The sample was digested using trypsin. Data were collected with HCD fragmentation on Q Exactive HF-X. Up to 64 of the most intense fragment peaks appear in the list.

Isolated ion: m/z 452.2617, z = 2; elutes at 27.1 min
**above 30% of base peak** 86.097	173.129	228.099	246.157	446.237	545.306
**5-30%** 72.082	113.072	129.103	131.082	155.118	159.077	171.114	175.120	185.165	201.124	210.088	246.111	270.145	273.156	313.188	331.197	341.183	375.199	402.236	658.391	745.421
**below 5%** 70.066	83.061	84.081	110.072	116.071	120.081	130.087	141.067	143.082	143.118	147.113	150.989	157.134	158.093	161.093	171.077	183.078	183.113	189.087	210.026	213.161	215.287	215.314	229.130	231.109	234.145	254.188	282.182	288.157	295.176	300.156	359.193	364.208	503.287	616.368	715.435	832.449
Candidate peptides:
1. STVITPASK | moderate, 80%
2. STVITAPSK | very weak, 5%
The peaks leave doubt about the order of one residue pair.
Observed mass: 902.509 Da
Peak identities, taking the likeliest candidate:
147.113: y1
234.145: y2
402.236: y4
503.287: y5
616.368: y6
715.435: y7
189.087: b2
288.157: b3
129.103: y1-H2O
130.087: y1-NH3
171.077: b2-H2O
270.145: b3-H2O
161.093: a2
70.066: imm(P)
72.082: imm(V)
84.081: imm(K-NH3)
86.097: imm(L/I)
Further peaks fit a co-eluting peptide: ASSIVAEAR, 2+, precursor 452.25. Ions: b2 159.077, y1 175.120, b3 246.111, y2 246.157, b4 359.193, y3 375.199, y4 446.237, y5 545.306, y6 658.391, y7 745.421, y8 832.449